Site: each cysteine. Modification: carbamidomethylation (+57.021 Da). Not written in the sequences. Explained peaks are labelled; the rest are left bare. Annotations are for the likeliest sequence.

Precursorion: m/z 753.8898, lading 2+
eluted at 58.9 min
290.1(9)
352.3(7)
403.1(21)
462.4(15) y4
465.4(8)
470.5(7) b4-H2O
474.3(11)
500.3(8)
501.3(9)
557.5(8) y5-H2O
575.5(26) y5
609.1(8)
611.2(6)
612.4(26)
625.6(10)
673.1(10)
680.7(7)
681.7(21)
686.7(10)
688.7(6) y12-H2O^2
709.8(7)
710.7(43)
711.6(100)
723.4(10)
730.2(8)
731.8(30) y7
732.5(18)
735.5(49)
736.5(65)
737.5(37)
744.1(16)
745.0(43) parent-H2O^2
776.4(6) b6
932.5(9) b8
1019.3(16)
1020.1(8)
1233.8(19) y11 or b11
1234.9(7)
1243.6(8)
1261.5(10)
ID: LCTLCQGVLTSVR - strong, 90%
Calculated monoisotopic mass: 1505.7694 Da
Cleavages seen: 3 of 12
Source protein: Rho guanine nucleotide exchange factor 40 (Arhgef40, Q3UPH7)
Position in protein: 681-693
Organism: Mus musculus
Order not fixed by the main ion series: L1-Q6, G7-V8, T10-R13

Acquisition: Species of origin: Mus musculus. The sample: strain: TtT/GF; material: cultured cells; silac mix: vehicle (light) and TGFβ (heavy); fraction: fraction 23. Protease: trypsin. The data come from LTQ Orbitrap. Fragment tolerance: 0.5 m/z.